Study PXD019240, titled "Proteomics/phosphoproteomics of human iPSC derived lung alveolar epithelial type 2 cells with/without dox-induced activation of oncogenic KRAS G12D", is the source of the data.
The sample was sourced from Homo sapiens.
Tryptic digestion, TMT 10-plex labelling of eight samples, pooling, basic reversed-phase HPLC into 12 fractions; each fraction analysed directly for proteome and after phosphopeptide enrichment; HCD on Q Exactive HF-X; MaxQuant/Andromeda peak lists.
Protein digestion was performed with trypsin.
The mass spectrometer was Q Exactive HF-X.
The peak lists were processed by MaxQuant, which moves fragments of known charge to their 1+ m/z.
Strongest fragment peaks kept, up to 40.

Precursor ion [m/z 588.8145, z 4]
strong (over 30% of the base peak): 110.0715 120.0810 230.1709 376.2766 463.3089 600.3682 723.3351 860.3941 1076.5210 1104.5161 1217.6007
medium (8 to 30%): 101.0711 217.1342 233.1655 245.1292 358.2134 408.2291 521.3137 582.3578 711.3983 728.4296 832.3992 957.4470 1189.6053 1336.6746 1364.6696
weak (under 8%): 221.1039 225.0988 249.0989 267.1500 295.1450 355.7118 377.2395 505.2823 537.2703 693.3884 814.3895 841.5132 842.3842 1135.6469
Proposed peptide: (+229.16)-FC(+57.02)ADHPFLFFIQHSK(+229.16)
How sure: 99%
Not ruled out: none
PTMs: a TMT 6/10/11-plex tag on the N-terminus, carbamidomethylation on C2 and a TMT 6/10/11-plex tag on K15; Chemical formula: C107[13C]8H164N24[15N]2O25S; Calculated mass: 2351.2291 Da; Mass error: -0.1 ppm; Matched intensity: 96%; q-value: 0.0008
Labelled peaks: 110.0715: imm H | 463.3089: y2 | 723.3351: b4 | 860.3941: b5 | 600.3682: y3 | 120.0810: imm F | 1104.5161: b7 | 1217.6007: b8 | 230.1709: whole tag | 1076.5210: a7 | 376.2766: y1 | 217.1342: int(PF-CO) | 245.1292: int(PF) | 832.3992: a5 | 358.2134: int(PFL) | 711.3983: y4-NH3 | 1364.6696: b9 | 521.3137: int(LFFI) | 1189.6053: a8 | 728.4296: y4 | 582.3578: y3-H2O | 408.2291: int(FLF) | 101.0711: imm Q | 957.4470: b6 | 1336.6746: a9 | 537.2703: b2 | 295.1450: int(FF) | 377.2395: b1 | 841.5132: y5 | 267.1500: int(FF-CO) | 505.2823: int(PFLF) | 225.0988: int(HS) | 842.3842: b5-H2O | 355.7118: y4-H2O(2+) | 1135.6469: y7